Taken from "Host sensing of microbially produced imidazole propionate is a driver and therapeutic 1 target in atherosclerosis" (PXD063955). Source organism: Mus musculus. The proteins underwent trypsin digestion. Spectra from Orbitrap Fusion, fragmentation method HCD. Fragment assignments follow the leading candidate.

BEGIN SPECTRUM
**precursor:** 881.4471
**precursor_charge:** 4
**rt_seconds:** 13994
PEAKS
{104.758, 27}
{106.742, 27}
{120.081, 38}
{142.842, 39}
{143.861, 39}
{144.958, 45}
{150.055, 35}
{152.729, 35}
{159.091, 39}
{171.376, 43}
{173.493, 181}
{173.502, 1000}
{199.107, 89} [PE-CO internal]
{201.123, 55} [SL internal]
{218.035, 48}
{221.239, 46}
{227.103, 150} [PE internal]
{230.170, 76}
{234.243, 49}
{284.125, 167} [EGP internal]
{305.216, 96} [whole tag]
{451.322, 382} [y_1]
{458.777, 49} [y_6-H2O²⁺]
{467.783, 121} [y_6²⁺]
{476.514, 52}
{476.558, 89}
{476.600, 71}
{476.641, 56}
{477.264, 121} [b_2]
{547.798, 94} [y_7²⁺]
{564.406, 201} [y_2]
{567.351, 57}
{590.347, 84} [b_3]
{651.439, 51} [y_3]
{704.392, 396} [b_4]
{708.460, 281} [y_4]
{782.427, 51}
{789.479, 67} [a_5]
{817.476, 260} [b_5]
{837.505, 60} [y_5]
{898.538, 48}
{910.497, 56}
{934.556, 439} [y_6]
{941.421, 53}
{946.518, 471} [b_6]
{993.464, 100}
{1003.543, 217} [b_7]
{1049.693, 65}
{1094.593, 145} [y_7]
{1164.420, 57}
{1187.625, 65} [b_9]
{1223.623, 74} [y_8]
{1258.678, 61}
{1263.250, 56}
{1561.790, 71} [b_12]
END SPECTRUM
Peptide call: (tmtpro)-GDINIEGPSM(ox)NIEGPELNVEC(cam)PEGSLK(tmtpro), probability 0.99
Molecular formula: C137[13C]14H246N34[15N]4O53S2
Theoretical neutral mass: 3521.7515 Da
Intensity explained: 61%
Cleavages seen: 16 of 26
Source protein: AHNAK nucleoprotein (Ahnak, E9Q616)
Protein positions: 3229-3255
Species: Mus musculus
Observed mass: 3521.759 Da